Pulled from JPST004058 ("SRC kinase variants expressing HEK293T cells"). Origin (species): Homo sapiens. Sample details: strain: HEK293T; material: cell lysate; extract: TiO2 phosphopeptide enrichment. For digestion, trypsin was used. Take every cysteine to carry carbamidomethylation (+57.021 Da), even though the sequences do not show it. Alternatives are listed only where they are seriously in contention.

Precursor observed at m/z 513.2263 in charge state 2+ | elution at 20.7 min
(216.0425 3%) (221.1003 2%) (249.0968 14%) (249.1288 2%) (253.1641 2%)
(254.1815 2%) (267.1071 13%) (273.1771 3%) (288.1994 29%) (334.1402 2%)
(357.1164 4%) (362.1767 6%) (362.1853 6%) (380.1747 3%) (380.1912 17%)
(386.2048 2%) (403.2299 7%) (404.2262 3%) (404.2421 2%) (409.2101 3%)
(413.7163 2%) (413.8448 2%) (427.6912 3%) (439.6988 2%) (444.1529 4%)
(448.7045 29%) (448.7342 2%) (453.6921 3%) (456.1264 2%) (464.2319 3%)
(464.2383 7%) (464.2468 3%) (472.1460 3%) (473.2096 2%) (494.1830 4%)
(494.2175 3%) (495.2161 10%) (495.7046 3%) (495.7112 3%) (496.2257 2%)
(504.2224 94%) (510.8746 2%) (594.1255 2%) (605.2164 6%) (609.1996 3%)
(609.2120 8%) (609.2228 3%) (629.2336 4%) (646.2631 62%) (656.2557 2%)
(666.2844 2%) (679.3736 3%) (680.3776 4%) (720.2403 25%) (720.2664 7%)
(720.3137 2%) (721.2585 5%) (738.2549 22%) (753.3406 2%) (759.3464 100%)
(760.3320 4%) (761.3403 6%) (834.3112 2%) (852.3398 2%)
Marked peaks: y2 +LR 288.1994; y3 +D 403.2299; y4 +Y[+79.9663] 646.2631; y5 +I 759.3464; y5²⁺ 380.1747; y6²⁺ +H 448.7045; b2 +EH 267.1071; b3 +I 380.1912; b5 +Y[+79.9663]D 738.2549; y3-NH3 386.2048; y4-NH3 629.2336; y6-H2O²⁺ 439.6988; b2-H2O 249.0968; b3-H2O 362.1853; b4-H2O 605.2164; b5-H2O 720.2403; p-H3PO4²⁺ 464.2383; p-H2O²⁺ 504.2224; internal-IY[+79.9663]D 472.1460; internal-HIY[+79.9663] 494.1830; Y(ph) immonium 216.0425
Suggested sequence: EHIY[+79.9663]DLR [0.99]
Mods: phosphorylation on Y4 | Chemical formula: C42H65N12O16P | Calculated mass: 1024.4379 Da | Explained intensity: 76% | Cleavages seen: 5 of 6 | Observed mass: 1024.438 Da | Stretches of unproven order: L6-R7